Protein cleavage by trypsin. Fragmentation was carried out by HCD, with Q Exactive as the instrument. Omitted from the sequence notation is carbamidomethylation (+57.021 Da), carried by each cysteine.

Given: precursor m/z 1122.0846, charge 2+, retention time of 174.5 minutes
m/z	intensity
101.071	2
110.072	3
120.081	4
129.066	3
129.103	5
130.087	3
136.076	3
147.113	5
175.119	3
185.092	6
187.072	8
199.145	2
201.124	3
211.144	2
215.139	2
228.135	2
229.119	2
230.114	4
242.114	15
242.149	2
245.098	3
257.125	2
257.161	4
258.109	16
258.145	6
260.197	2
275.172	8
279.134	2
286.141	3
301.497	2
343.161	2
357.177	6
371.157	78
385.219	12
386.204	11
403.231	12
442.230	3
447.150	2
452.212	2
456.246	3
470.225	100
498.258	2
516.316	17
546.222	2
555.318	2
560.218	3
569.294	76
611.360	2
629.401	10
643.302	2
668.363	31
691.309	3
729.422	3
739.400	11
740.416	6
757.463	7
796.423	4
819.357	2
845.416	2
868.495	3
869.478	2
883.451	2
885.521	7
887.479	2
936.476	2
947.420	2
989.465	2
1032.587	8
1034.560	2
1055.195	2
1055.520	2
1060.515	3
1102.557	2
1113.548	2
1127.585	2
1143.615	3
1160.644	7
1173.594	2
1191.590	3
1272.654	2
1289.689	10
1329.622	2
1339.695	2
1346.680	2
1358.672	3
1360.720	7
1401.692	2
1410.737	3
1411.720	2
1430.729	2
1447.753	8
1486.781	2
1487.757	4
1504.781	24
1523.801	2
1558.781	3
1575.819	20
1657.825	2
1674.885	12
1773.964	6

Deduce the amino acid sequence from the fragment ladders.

Neutral mass 2242.155 Da (precursor m/z 1122.0846, 2+).

y series, C-terminal end first, starting from the mass of water plus a proton (19.018):
y1 147.113: +128.095 = K
y2 275.172: +128.059 = Q
y3 403.231: +128.059 = Q
y4 516.316: +113.085 = L/I
y5 629.401: +113.085 = L/I
y6 757.463: +128.062 = Q
y7 885.521: +128.058 = Q
y8 1032.587: +147.066 = F
y9 1160.644: +128.057 = Q
y10 1289.689: +129.045 = E
y11 1360.720: +71.031 = A
y12 1447.753: +87.033 = S
y13 1504.781: +57.028 = G
y14 1575.819: +71.038 = A
y15 1674.885: +99.066 = V
y16 1773.964: +99.079 = V
From the end of the y ladder to the whole peptide (MH+): 469.20 = residues not identified by this step

The b ions, taken from the N-terminus, build up from a proton (1.007):
b2 185.092: +184.085 = a mass that would fit P + S
b3 242.114: +57.022 = G
b4 371.157: +129.043 = E
b5 470.225: +99.068 = V
b6 569.294: +99.069 = V
b7 668.363: +99.069 = V
b8 739.400: +71.037 = A
b9 796.423: +57.023 = G
b10 883.451: +87.028 = S
b(n) 1358.672: +475.221 = residues not identified by this step

That gives [184.085]GEVVVAGSAEQFQQLLQQK; these steps do not settle the rest. Read L as L or I.

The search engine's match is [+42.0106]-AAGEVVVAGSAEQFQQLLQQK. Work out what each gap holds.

184.085 Da is [+42.0106]-AA, whose residues add up to 184.085.
Whole peptide: calculated 2242.159 Da, measured 2242.155.

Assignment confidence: 0.99
Fragment matches:
- b5, 470.23
- b4, 371.16
- b6, 569.29
- b7, 668.36
- y13, 1504.78
- y14, 1575.82
- y4, 516.32
- internal EQ, 258.11
- b3, 242.11
- y15, 1674.89
- y3-H2O, 385.22
- y3, 403.23
- b8, 739.40
- y3-NH3, 386.20
- y5, 629.40
- y10, 1289.69
- y8, 1032.59
- internal GE, 187.07
- y2, 275.17
- y12, 1447.75
- y6, 757.46
- y11, 1360.72
- y7, 885.52
- y9, 1160.64
- y2-NH3, 258.15
- b2, 185.09
- internal AGEV, 357.18
- y16, 1773.96
- y1, 147.11
- y1-H2O, 129.10
- b9, 796.42
- y2-H2O, 257.16
- Imm-F, 120.08
- y13-NH3, 1487.76
- internal EQ-CO, 230.11
- internal GEV, 286.14
- a5, 442.23
- b14, 1358.67
- y7-NH3, 868.50
- y9-NH3, 1143.62
- y14-NH3, 1558.78
- internal EV-CO, 201.12
- y1-NH3, 130.09
- internal AG, 129.07
- y10-NH3, 1272.65
- Imm-Q, 101.07
- a4, 343.16
- internal QQ, 257.13
- internal VV, 199.15
- y13-H2O, 1486.78
- y16²⁺, 887.48
- internal VAG, 228.14
- b11-H2O, 936.48
- b5-H2O, 452.21
- internal QL, 242.15
- y12-NH3, 1430.73
- internal EV, 229.12
- b10, 883.45